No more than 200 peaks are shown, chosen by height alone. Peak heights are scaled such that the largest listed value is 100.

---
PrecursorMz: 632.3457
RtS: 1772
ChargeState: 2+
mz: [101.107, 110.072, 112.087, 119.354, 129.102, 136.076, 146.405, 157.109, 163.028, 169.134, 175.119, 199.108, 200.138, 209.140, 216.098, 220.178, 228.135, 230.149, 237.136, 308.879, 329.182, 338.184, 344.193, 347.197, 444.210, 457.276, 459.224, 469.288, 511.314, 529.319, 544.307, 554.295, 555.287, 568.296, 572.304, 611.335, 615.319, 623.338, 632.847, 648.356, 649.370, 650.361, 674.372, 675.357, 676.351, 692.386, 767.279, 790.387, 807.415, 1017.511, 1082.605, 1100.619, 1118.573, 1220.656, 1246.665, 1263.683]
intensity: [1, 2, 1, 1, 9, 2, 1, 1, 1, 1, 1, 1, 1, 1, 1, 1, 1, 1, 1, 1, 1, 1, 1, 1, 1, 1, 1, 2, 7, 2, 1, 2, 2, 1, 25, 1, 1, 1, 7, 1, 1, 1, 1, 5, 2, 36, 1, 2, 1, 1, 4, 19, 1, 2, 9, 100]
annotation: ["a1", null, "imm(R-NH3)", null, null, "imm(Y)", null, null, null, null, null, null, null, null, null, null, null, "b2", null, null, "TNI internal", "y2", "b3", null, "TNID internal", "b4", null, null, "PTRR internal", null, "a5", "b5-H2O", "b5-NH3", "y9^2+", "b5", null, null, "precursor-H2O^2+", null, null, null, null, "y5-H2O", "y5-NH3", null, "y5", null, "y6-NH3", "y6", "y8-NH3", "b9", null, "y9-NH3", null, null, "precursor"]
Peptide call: KTNIDPTRRY
Probability: 60%
Precursor neutral mass: 1262.677 Da

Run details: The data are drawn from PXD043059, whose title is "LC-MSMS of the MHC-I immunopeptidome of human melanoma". Sample source (organism): Homo sapiens. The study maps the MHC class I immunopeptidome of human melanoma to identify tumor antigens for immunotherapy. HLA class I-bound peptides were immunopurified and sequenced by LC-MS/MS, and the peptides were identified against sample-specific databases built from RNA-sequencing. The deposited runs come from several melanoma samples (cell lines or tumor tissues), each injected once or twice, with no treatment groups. The sample: extract: MHC class I immunoprecipitated peptides. Enzyme: none (no digestion step). The instrument was orbitrap.